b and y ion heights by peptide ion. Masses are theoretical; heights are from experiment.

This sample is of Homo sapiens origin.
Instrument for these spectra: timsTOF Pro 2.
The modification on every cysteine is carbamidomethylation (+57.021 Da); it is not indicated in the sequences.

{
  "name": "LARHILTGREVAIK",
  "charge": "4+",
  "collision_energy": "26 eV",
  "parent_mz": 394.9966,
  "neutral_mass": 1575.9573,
  "masses": [296.190,341.230,437.261,478.288,493.803,509.817,550.345,559.345,574.338,591.373,623.873,659.391,704.457,772.468,805.504,873.515],
  "heights": [95,47,59,59,78,100,52,12,95,98,66,71,48,57,74,64],
  "annotation": ["b5^2","b3","y8^2","b4","y9^2","b9^2","y10^2","y5","b10^2","b5","b11^2","b12^2","b6","y7","b7","y8"]
}

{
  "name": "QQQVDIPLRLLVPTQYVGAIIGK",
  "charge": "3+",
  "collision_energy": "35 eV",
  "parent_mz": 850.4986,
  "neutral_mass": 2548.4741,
  "masses": [257.124,317.218,385.183,474.779,484.251,558.361,573.830,596.346,599.278,623.364,652.888,702.422,712.362,801.472,814.498,820.493,919.567,976.109,1033.622,1049.599,1083.156,1146.652,1147.186,1245.720,1358.804,1403.837],
  "heights": [49,78,38,76,51,79,100,100,45,82,89,100,41,49,91,48,79,41,48,76,39,47,56,39,32,41],
  "annotation": ["b2","y3","b3","y9^2","b4","y6","y11^2","b10^2","b5","y12^2","b11^2","b12^2","b6","b14^2","y15^2","y8","y17^2","y18^2","y19^2","y10","y20^2","y11","y21^2","y12","y13","b12"]
}

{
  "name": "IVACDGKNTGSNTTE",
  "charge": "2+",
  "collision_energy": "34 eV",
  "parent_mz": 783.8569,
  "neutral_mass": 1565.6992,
  "masses": [350.156,464.199,551.231,559.254,608.252,709.300,823.343,1008.459,1016.483,1123.486,1217.558,1283.517,1318.606,1354.554],
  "heights": [100,48,56,68,58,65,67,69,67,16,18,76,27,47],
  "annotation": ["y3","y4","y5","b5","y6","y7","y8","y10","b10","y11","b12","y12","b13","y13"]
}

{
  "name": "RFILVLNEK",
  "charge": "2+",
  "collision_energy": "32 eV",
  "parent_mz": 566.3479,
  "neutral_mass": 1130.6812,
  "masses": [276.155,390.198,417.261,503.282,530.345,602.351,629.413,715.435,742.497,828.519,856.540,975.587,985.583],
  "heights": [37,32,29,22,41,21,100,26,56,27,40,19,35],
  "annotation": ["y2","y3","b3","y4","b4","y5","b5","y6","b6","y7","b7","y8","b8"]
}

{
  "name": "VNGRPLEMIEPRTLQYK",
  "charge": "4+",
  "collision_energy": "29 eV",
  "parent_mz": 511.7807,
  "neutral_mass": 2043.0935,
  "masses": [310.176,438.235,453.264,517.785,551.319,574.327,639.847,704.369,760.911,808.468,809.437,887.488,897.461,905.520],
  "heights": [60,67,100,54,26,26,74,67,65,24,59,45,44,16],
  "annotation": ["y2","y3","y7^2","y8^2","y4","y9^2","y10^2","y11^2","y12^2","y6","y13^2","y14^2","b8","y7"]
}

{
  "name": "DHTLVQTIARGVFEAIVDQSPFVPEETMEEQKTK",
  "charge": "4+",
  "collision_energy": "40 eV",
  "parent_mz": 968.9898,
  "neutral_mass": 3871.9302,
  "masses": [253.093,376.255,467.225,562.269,566.293,568.315,646.359,675.316,724.851,784.415,819.934,846.911,876.476,926.010,983.523,994.487,1011.970,1047.553,1061.504,1091.069,1118.046,1123.530,1139.595,1291.620,1349.625,1448.694],
  "heights": [48,43,38,15,78,96,75,97,100,48,87,74,61,55,59,28,28,76,43,45,52,37,81,48,6,34],
  "annotation": ["b2","y3","b4","y9^2","b5","b10^2","b12^2","y11^2","y12^2","b14^2","b15^2","y14^2","b16^2","b17^2","b18^2","y8","y17^2","b19^2","y18^2","b20^2","y19^2","y9","b21^2","y22^2","y11","y12"]
}

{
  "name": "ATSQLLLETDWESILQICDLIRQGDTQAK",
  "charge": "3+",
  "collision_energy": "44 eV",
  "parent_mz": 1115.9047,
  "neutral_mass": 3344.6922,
  "masses": [388.183,447.256,452.236,501.267,562.283,565.320,614.351,702.849,727.435,747.363,823.420,856.477,957.525,980.020,1044.541,1072.552,1129.632,1137.581,1195.094,1245.618,1310.140,1364.205,1366.682,1392.715,1423.224,1450.229,1479.766,1587.790],
  "heights": [32,36,38,78,33,47,71,49,34,28,33,100,31,32,30,35,22,22,45,32,37,43,44,44,25,27,24,29],
  "annotation": ["b4","y4","y8^2","b5","y5","y10^2","b6","y12^2","b7","y7","y14^2","b8","b9","y17^2","y18^2","b10","y10","y19^2","y20^2","y21^2","y22^2","b23^2","y23^2","b24^2","y24^2","b25^2","y25^2","b14"]
}

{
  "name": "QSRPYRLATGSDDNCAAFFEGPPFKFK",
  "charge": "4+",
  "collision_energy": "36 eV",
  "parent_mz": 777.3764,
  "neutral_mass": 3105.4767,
  "masses": [622.329,724.350,763.450,773.382,781.371,820.472,830.403,861.387,896.905,932.424,949.514,972.537,1005.958,1096.583,1243.651,1314.688],
  "heights": [52,71,30,100,78,49,94,47,36,67,40,47,70,40,50,16],
  "annotation": ["y10^2","b13^2","y6","y13^2","b14^2","y7","y14^2","b15^2","b16^2","b17^2","y8","b8","b18^2","y9","y10","y11"]
}